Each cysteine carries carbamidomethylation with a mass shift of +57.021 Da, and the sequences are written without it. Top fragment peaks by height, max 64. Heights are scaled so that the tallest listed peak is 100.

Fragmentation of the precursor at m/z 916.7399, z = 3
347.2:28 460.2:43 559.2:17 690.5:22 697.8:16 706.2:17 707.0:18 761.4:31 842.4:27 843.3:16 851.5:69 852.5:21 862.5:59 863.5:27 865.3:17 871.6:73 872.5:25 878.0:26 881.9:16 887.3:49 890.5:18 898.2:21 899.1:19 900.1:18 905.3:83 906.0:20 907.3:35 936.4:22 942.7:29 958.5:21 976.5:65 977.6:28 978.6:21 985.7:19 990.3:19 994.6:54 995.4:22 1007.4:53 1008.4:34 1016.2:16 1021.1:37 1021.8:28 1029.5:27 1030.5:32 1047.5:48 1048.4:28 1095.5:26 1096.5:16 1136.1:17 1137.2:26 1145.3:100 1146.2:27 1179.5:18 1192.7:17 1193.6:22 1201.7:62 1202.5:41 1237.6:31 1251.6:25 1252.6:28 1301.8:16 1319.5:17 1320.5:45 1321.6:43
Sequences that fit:
#1 LSDANGCFAAGDSACGFANTAMVLAEK | 99%
Formula: C114H178N32O41S3
Calculated mass: 2747.1989 Da
Precursor error: -0.4 ppm
Bond coverage: 16 of 26
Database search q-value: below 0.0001
Order not fixed by the main ion series: L1-C7, G11-D12, S13-A14, G16-F17, A25-E26
Annotation:
1145.3	b23++
871.6	y17++
851.5	b17++
976.5	y9
1201.7	b24++
862.5	y8
994.6	b20++
1007.4	b10
887.3	b18++
1047.5	y10
460.2	y4
1021.1	b21-H2O++
907.3	y18++
1008.4	b10 M+1
761.4	y7
942.7	y19++
977.6	y9 M+1
1048.4	y10 M+1
347.2	y3
1029.5	y10-H2O
863.5	y8 M+1
842.4	b17-H2O++
1095.5	b22++
878.0	b18-H2O++
1251.6	y12
936.4	b9
690.5	y6
958.5	y9-H2O
990.3	b10-NH3
1179.5	b12
706.2	y13++
865.3	b8
559.2	y5
1136.1	b23-H2O++
1319.5	b14-H2O
1301.8	b26++
1016.2	y20++

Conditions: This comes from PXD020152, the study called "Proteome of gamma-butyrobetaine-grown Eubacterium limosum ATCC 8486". Organism of origin: Eubacterium limosum. Recorded for this sample: strain: ATCC 8486; genome: CP019962.1; material: cells; treatment: gamma-butyrobetaine as growth substrate; dose: 50 mM; medium: defined anaerobic low salt medium. Peptides were produced with trypsin as the protease. Acquisition was done on Orbitrap Fusion. Low-resolution MS/MS; allow 0.5 m/z on fragment masses.